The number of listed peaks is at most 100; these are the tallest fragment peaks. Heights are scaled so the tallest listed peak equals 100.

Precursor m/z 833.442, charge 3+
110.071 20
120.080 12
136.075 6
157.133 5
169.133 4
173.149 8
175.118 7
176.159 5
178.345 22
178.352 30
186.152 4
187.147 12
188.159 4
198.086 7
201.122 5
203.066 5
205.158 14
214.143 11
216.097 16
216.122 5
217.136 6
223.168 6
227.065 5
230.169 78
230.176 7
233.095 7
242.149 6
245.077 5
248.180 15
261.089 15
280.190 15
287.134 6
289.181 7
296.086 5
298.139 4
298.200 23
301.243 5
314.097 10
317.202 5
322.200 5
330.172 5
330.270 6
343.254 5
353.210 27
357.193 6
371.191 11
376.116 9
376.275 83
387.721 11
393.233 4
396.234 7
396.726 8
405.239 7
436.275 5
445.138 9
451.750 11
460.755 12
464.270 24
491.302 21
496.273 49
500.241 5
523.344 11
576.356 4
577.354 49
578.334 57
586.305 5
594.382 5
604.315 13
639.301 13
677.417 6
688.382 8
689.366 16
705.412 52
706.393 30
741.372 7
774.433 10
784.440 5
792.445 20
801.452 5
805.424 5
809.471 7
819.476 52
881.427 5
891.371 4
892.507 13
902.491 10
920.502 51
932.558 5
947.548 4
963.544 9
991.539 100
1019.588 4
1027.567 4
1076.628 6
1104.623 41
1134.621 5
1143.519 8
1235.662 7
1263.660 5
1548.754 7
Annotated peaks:
991.539 → b7
376.275 → y1
230.169 → tag ion
578.334 → y3
705.412 → b4
819.476 → y5
920.502 → b6
577.354 → b3
1104.623 → b8
706.393 → y4
464.270 → b2
491.302 → y2
792.445 → b5
216.097 → QS internal
689.366 → y4-NH3
261.089 → ME internal
892.507 → a6
120.080 → immonium F
902.491 → b6-H2O
774.433 → b5-H2O
376.116 → MED internal
963.544 → a7
688.382 → b4-NH3
233.095 → ME-CO internal
1548.754 → b12-H2O
1235.662 → b9
198.086 → QS-H2O internal
242.149 → LQ internal
287.134 → SQA internal
1076.628 → a8
677.417 → a4
317.202 → b1
1134.621 → y8
227.065 → ED-H2O internal
932.558 → y6
245.077 → ED internal
201.122 → SI internal
436.275 → a2
1263.660 → y9
203.066 → DS internal
1019.588 → y7
What it could be:
1. (+229.16)-SFLQSQAIMEDSILQSDK(+229.16) (99%)
PTMs: a TMT 6/10/11-plex tag on the N-terminus and a TMT 6/10/11-plex tag on K18; Calculated mass: 2497.3140 Da; Bonds covered: 17 of 17; Protein: Guanylate-binding protein 3 (Gbp3, Q61107); Position in protein: 456-473; Protein's organism: Mus musculus; Neutral mass: 2497.304 Da; Order taken from the database: none
Probably co-isolated: (+229.16)-YMDIEFDFK(+229.16) (2+, m/z 833.43): y2 523.344, b3 639.301, b5 881.427, y6 1027.567, b7 1143.519

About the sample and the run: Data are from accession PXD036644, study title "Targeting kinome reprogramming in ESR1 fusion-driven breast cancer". Organisms in this study: Homo sapiens and Mus musculus. The study profiles proteome, phosphoproteome and enriched kinome of estrogen receptor-positive breast cancer patient-derived xenograft tumors, including ESR1 fusion-driven models, to find kinase reprogramming that could be targeted. Tumors were compared in multiplexed TMT experiments with deep fractionation and by targeted kinobead assays. Experimental condition: material: patient-derived xenograft tumor; clinical group: ER-positive breast cancer; fraction: 05. The enzyme used for digestion was trypsin. The peptide ions were fragmented by HCD; the mass spectrometer was LTQ Orbitrap.